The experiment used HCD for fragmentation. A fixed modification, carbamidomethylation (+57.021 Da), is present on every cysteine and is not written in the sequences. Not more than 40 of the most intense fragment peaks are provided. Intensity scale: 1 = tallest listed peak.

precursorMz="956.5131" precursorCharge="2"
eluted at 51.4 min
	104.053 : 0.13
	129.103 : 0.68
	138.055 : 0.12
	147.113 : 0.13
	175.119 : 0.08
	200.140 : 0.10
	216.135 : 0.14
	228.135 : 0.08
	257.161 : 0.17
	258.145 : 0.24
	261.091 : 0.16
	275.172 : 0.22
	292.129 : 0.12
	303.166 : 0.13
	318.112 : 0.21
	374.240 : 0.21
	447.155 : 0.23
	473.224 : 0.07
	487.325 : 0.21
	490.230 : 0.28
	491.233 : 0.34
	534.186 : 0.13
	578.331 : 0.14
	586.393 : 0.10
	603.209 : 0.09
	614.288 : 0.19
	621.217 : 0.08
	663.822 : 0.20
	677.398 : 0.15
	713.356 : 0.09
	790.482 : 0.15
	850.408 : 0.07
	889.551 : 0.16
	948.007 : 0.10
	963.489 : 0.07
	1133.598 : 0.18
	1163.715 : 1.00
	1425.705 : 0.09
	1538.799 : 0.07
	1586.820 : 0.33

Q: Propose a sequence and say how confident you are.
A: DAMESSKPGPVQVVLVQK
ID confidence: very high

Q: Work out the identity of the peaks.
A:
immonium M: 104.053
y1-H2O: 129.103
y1: 147.113
internal-VQ-CO: 200.140
internal-SK: 216.135
internal-VQ: 228.135
y2-H2O: 257.161
y2-NH3: 258.145
internal-ME: 261.091
y2: 275.172
internal-SSK: 303.166
b3: 318.112
y3: 374.240
b4: 447.155
y4: 487.325
b5: 534.186
internal-PGPVQV: 578.331
y5: 586.393
b6-H2O: 603.209
b12++: 614.288
b6: 621.217
b13++: 663.822
b14++: 713.356
precursor-NH3++: 948.007
y11: 1163.715
b14: 1425.705
b15: 1538.799
Likely also present: AGAKPDQIGIITPYEGQR/2 at m/z 957.51, with y1 175.119, y7 850.408, y8 963.489, y10 1133.598, y14 1586.820